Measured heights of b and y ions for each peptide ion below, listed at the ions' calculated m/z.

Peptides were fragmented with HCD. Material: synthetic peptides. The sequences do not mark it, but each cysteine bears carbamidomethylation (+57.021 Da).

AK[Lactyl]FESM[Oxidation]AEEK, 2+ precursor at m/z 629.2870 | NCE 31
147.1128	15 (y1)
272.1605	100 (b2)
276.1554	15 (y2)
312.1389	1 (y5 2+)
391.6731	1 (b6 2+)
405.1980	7 (y3)
419.2289	12 (b3)
420.1762	1 (y7 2+)
476.2351	9 (y4)
493.7104	1 (y8 2+)
548.2715	2 (b4)
593.7684	13 (y9 2+)
623.2705	5 (y5)
635.3035	1 (b5)
710.3026	25 (y6)
782.3389	2 (b6)
839.3452	28 (y7)
853.3760	1 (b7)
982.4186	1 (b8)
986.4135	88 (y8)
1186.5297	1 (y9)

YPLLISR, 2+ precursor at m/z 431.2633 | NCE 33
175.1190	22 (y1)
261.1234	13 (b2)
262.1510	9 (y2)
349.7316	31 (y6 2+)
374.2074	2 (b3)
375.2350	31 (y3)
488.3191	100 (y4)
601.4032	99 (y5)
698.4559	49 (y6)

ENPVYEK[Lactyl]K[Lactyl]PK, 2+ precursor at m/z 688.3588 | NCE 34
147.1128	8 (y1)
244.0928	31 (b2)
244.1656	26 (y2)
341.1456	8 (b3)
440.2140	3 (b4)
444.2816	24 (y3)
468.7555	2 (y6 2+)
518.2897	1 (y7 2+)
566.8160	19 (y8 2+)
615.3060	1 (b9 2+)
644.3978	25 (y4)
773.4404	30 (y5)
936.5037	100 (y6)
1035.5721	22 (y7)
1132.6249	24 (y8)

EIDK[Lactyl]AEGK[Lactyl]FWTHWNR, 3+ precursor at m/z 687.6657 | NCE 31
175.1190	51 (y1)
243.1339	24 (b2)
289.1619	46 (y2)
306.6537	10 (y4 2+)
315.1607	8 (b5 2+)
357.1775	34 (y5 2+)
358.1609	12 (b3)
408.1927	1 (b7 2+)
450.2172	3 (y6 2+)
475.2412	60 (y3)
508.2508	1 (b8 2+)
523.7514	18 (y7 2+)
558.2770	4 (b4)
581.7850	1 (b9 2+)
612.3001	78 (y4)
623.8094	7 (y8 2+)
629.3141	4 (b5)
652.3202	69 (y9 2+)
713.3478	76 (y5)
716.8415	47 (y10 2+)
725.3484	5 (b11 2+)
752.3600	100 (y11 2+)
758.3567	4 (b6)
815.3781	1 (b7)
852.4181	9 (y12 2+)
899.4271	80 (y6)
909.9315	36 (y13 2+)
966.4736	4 (y14 2+)
1015.4942	1 (b8)
1046.4955	68 (y7)
1162.5626	1 (b9)
1246.6116	4 (y8)
1303.6331	16 (y9)
1348.6420	1 (b10)
1432.6757	9 (y10)
1503.7128	5 (y11)

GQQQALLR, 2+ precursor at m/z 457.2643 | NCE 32
175.1190	45 (y1)
186.0873	64 (b2)
288.2030	37 (y2)
300.6950	1 (y5 2+)
314.1459	13 (b3)
364.7243	4 (y6 2+)
401.2871	31 (y3)
442.2045	1 (b4)
472.3242	55 (y4)
513.2416	3 (b5)
600.3828	57 (y5)
626.3256	1 (b6)
728.4413	100 (y6)

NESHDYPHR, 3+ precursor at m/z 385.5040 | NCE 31
156.5926	2 (y2 2+)
175.1190	69 (y1)
205.1190	38 (y3 2+)
244.0928	10 (b2)
286.6506	25 (y4 2+)
292.1090	1 (b5 2+)
312.1779	54 (y2)
344.1641	15 (y5 2+)
409.2306	100 (y3)
412.6935	51 (y6 2+)
422.1670	1 (b7 2+)
456.2096	36 (y7 2+)
468.1837	1 (b4)
520.7308	3 (y8 2+)
572.2939	43 (y4)
583.2107	6 (b5)
687.3209	38 (y5)
746.2740	1 (b6)
824.3798	5 (y6)
843.3268	1 (b7)

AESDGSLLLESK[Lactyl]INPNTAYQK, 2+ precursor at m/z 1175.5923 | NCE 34
147.1128	30 (y1)
201.0870	57 (b2)
275.1714	33 (y2)
438.2347	47 (y3)
610.3195	36 (y5)
821.4152	100 (y7)
935.4581	50 (y8)
1048.5422	21 (y9)

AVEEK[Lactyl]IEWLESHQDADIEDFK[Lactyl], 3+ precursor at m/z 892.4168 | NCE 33
110.0706	20 (y1 2+)
171.1128	100 (b2)
219.1339	6 (y1)
300.1554	35 (b3)
315.1607	14 (b5 2+)
429.1980	18 (b4)
629.3141	16 (b5)
645.2858	15 (y10 2+)
688.8019	12 (y11 2+)
742.3981	7 (b6)
753.3232	13 (y12 2+)
762.3724	25 (b12 2+)
809.8652	25 (y13 2+)
838.3829	11 (y6)
871.4407	7 (b7)
902.9048	30 (y14 2+)
909.4200	12 (y7)
967.4261	93 (y15 2+)
1023.9682	64 (y16 2+)
1024.4469	76 (y8)
1124.0262	25 (y17 2+)
1152.5055	22 (y9)
1188.5475	14 (y18 2+)
1253.0688	23 (y19 2+)
1289.5645	24 (y10)
1376.5964	35 (y11)
1505.6390	31 (y12)
1618.7231	17 (y13)
1933.8450	8 (y15)

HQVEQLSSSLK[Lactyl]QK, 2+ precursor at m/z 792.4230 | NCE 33
147.1128	37 (y1)
266.1248	100 (b2)
275.1714	21 (y2)
365.1932	27 (b3)
411.7089	8 (b7 2+)
475.2875	45 (y3)
494.2358	14 (b4)
588.3715	14 (y4)
622.2944	17 (b5)
675.4036	8 (y5)
735.3784	23 (b6)
762.4356	16 (y6)
822.4105	9 (b7)
849.4677	45 (y7)
909.4424	9 (b8)
962.5517	28 (y8)
1090.6102	12 (y9)
1109.5586	17 (b10)
1219.6528	43 (y10)
1309.6747	14 (b11)
1318.7213	55 (y11)
1446.7799	14 (y12)

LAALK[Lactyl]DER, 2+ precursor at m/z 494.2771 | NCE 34
175.1190	46 (y1)
185.1284	61 (b2)
256.1656	21 (b3)
304.1616	54 (y2)
310.1559	5 (y4 2+)
366.6980	13 (y5 2+)
402.2165	4 (y6 2+)
419.1885	17 (y3)
619.3046	47 (y4)
732.3887	39 (y5)
803.4258	100 (y6)
813.4352	5 (b7)
874.4629	50 (y7)

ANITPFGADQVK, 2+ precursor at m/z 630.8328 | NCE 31
147.1128	20 (y1)
186.0873	100 (b2)
246.1812	4 (y2)
299.1714	26 (b3)
374.2398	9 (y3)
382.7005	1 (y7 2+)
400.2191	32 (b4)
431.2269	23 (y8 2+)
481.7507	6 (y9 2+)
489.2667	18 (y4)
497.2718	3 (b5)
538.2928	1 (y10 2+)
560.3038	3 (y5)
617.3253	39 (y6)
644.3402	1 (b6)
764.3937	11 (y7)
772.3988	2 (b8)
861.4465	92 (y8)
887.4258	1 (b9)
962.4942	20 (y9)
1015.4843	1 (b10)
1075.5782	4 (y10)
1114.5527	3 (b11)

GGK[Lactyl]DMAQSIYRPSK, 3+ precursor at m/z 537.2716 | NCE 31
115.0502	40 (b2)
147.1128	83 (y1)
234.1448	9 (y2)
315.1663	74 (b3)
316.6391	11 (b6 2+)
325.6847	18 (y5 2+)
331.1976	35 (y3)
380.6683	4 (b7 2+)
382.2267	10 (y6 2+)
424.1844	3 (b8 2+)
425.7427	8 (y7 2+)
430.1932	20 (b4)
487.2987	17 (y4)
489.7720	6 (y8 2+)
525.2905	23 (y9 2+)
561.2337	11 (b5)
590.8108	31 (y10 2+)
640.3086	14 (b11 2+)
648.3243	100 (y11 2+)
650.3621	100 (y5)
732.3510	1 (b13 2+)
748.3823	20 (y12 2+)
760.3294	11 (b7)
763.4461	27 (y6)
847.3615	5 (b8)
850.4781	76 (y7)
978.5367	10 (y8)
1049.5739	16 (y9)

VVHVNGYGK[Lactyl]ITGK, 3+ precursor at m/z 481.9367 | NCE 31
147.1128	24 (y1)
153.0946	1 (y3 2+)
199.1441	3 (b2)
204.1343	45 (y2)
209.6366	2 (y4 2+)
218.1394	2 (b4 2+)
303.6715	4 (b6 2+)
305.1819	65 (y3)
309.6947	5 (y5 2+)
336.2030	24 (b3)
338.2054	8 (y6 2+)
385.2032	1 (b7 2+)
413.7140	1 (b8 2+)
418.2660	51 (y4)
419.7371	3 (y7 2+)
435.2714	14 (b4)
513.7720	1 (b9 2+)
549.3143	6 (b5)
554.8035	1 (y10 2+)
606.3358	48 (b6)
618.3821	19 (y5)
623.3329	6 (y11 2+)
649.3486	1 (b12 2+)
672.8671	4 (y12 2+)
675.4036	100 (y6)
769.3992	5 (b7)
826.4206	16 (b8)
838.4669	2 (y7)
895.4883	2 (y8)
1009.5313	7 (y9)
1026.5367	7 (b9)
1108.5997	2 (y10)

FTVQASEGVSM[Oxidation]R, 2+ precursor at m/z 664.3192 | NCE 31
175.1190	100 (y1)
249.1234	54 (b2)
348.1918	14 (b3)
391.1791	2 (y7 2+)
409.1864	21 (y3)
476.2504	13 (b4)
490.7269	4 (y9 2+)
508.2548	11 (y4)
540.2611	3 (y10 2+)
547.2875	13 (b5)
565.2762	45 (y5)
694.3188	19 (y6)
781.3509	56 (y7)
852.3880	98 (y8)
919.4520	1 (b9)
980.4466	49 (y9)
1006.4840	1 (b10)
1079.5150	24 (y10)